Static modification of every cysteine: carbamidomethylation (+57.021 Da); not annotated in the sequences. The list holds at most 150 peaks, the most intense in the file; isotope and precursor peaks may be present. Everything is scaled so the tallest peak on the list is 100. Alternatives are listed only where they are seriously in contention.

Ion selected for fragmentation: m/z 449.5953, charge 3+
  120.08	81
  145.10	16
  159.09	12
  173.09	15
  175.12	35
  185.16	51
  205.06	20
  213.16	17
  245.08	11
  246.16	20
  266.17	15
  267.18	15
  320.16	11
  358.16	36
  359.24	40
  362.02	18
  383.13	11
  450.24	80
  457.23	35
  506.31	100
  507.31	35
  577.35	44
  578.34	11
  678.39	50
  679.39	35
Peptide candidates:
1) VLEDLVTAFLAR (prob. 99%)
Mods: none
Elemental formula: C62H103N15O18
Mass error: +2.6 ppm
Bond coverage: 8 of 11
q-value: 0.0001
From protein: ATPase, AAA family (MXAN_4678, Q1D3C9)
Residues: 24-35
Organism: Myxococcus xanthus
Observed mass: 1345.764 Da
Residues the ladder does not order: V1-L2, E3-D4, L5-V6
Assigned peaks: 120.08 is Imm-F, 145.10 is TA-CO internal, 173.09 is TA internal, 175.12 is y1, 185.16 is a2, 213.16 is b2, 245.08 is ED internal, 246.16 is y2, 320.16 is TAF internal, 358.16 is LED internal, 359.24 is y3, 457.23 is b4, 506.31 is y4, 507.31 is y4 13C, 577.35 is y5, 678.39 is y6, 679.39 is y6 13C

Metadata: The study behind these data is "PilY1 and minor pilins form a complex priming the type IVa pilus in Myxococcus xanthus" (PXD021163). Material from Myxococcus xanthus DK 1622 was analysed. Experimental condition: strain: DK1622 derivative. Proteins were cut into peptides with trypsin. The measurements were made on Q Exactive.